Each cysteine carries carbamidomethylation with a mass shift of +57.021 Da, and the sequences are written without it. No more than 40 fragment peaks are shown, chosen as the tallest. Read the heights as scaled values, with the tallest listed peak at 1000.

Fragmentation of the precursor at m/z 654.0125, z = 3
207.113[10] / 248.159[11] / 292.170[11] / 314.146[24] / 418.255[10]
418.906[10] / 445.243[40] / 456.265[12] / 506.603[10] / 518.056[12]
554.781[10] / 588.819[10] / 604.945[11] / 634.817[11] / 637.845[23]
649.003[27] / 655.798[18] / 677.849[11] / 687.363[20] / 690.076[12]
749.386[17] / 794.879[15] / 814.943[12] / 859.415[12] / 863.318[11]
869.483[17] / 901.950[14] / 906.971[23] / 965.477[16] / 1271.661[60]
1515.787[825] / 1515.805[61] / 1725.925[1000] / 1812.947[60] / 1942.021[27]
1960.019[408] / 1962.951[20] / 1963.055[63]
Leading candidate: FSPIPFPPLSYK[hydroxyisobutyryl]HDTK, 0.35
Measured neutral mass: 1959.016 Da
What each peak is:
248.159 y2+ +TK
1271.661 y10+
1515.787 y12+ +PF
814.943 y13++ +I
1725.925 y14+ +P
1812.947 y15+ +S
906.971 y15++
445.243 b4+
859.415 y6-H2O+
749.386 y12-H2O++
314.146 b3-H2O+
207.113 a2+
1960.019 precursor+

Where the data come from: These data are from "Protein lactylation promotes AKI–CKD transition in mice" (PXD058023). Taxonomy: Mus musculus. Recorded for this sample: material: kidney. Digested with trypsin. Spectra from timsTOF Pro. Fragment m/z values are singly charged equivalents where a charge could be assigned, and as recorded otherwise.